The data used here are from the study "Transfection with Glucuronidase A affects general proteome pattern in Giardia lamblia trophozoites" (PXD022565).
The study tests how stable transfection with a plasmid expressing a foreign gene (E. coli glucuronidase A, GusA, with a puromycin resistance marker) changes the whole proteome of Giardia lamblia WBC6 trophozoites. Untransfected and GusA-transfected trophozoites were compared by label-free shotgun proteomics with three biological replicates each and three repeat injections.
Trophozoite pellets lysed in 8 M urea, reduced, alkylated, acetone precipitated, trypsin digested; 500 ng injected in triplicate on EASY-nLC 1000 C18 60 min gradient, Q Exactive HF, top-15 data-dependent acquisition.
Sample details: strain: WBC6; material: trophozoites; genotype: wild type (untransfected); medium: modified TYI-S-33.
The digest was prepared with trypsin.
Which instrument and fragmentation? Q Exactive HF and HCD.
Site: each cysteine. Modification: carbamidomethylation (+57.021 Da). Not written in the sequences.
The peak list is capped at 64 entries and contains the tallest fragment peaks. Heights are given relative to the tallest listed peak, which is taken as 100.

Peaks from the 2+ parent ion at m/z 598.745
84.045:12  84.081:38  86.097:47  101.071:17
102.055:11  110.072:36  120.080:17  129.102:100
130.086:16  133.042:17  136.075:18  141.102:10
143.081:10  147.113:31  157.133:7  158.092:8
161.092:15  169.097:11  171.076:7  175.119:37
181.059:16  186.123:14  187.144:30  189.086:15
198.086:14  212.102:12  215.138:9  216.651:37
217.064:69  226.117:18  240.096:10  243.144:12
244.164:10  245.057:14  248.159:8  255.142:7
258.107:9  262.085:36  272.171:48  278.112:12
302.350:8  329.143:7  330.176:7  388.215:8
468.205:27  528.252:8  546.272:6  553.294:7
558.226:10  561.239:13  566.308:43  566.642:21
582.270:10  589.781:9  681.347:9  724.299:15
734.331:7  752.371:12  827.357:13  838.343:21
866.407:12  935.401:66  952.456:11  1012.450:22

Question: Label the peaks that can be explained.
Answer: {"84.05": "immonium E-H2O", "102.06": "immonium E", "133.04": "immonium C(cam)", "136.08": "immonium Y", "158.09": "y1-NH3", "175.12": "y1", "198.09": "b2-CH4SO", "245.06": "b2-NH3", "255.14": "y2-NH3", "262.09": "b2", "272.17": "y2", "468.21": "y7 2+", "561.24": "y4", "724.30": "y5", "838.34": "y6", "935.40": "y7"}

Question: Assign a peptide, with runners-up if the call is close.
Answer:
* M(ox)NPNYCEPR - very strong, 99%

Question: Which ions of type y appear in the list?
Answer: y1, y2, y4, y5, y6 and y7.

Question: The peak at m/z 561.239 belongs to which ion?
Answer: The peak at m/z 561.239 comes from y4, that is, the last 4 residues (CEPR), charge 1+.

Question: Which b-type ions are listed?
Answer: b2.